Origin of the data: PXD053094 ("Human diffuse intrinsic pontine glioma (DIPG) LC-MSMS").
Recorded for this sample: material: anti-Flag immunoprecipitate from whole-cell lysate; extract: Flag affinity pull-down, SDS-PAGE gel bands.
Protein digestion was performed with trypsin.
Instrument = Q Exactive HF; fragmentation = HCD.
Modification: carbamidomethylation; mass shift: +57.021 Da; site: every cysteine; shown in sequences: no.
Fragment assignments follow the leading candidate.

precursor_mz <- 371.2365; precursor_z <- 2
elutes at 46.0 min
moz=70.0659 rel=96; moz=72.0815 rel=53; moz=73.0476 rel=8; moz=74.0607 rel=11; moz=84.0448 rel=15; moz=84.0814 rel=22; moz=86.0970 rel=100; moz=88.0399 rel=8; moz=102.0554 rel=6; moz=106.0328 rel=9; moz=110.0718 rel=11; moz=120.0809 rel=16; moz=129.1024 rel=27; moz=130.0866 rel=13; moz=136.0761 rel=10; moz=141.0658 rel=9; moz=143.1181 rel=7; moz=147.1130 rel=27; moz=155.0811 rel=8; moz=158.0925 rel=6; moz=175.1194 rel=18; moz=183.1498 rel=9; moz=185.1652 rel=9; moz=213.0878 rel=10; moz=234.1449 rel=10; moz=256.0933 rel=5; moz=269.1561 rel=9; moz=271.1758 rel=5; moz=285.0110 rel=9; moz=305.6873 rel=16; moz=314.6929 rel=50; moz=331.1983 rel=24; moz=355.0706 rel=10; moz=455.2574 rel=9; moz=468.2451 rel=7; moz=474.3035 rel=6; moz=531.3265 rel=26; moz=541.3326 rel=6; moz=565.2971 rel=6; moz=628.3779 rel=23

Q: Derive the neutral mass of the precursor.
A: A neutral mass of 740.458 Da follows from (m/z − 1.00728) × 2.

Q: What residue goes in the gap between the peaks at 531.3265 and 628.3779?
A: Measured gap 97.0514 versus residue mass 97.0528: a match to proline (P).

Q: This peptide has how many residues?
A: Residues: 7.

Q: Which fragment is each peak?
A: 175.1194 y1, 474.3035 y4, 531.3265 y5, 628.3779 y6, 314.6929 y6++, 158.0925 y1-NH3, 305.6873 y6-H2O++, 183.1498 a2, 155.0811 internal PG, 70.0659 P immonium, 72.0815 V immonium, 74.0607 T immonium, 86.0970 L/I immonium

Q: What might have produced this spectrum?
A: IPGTVVR, 95%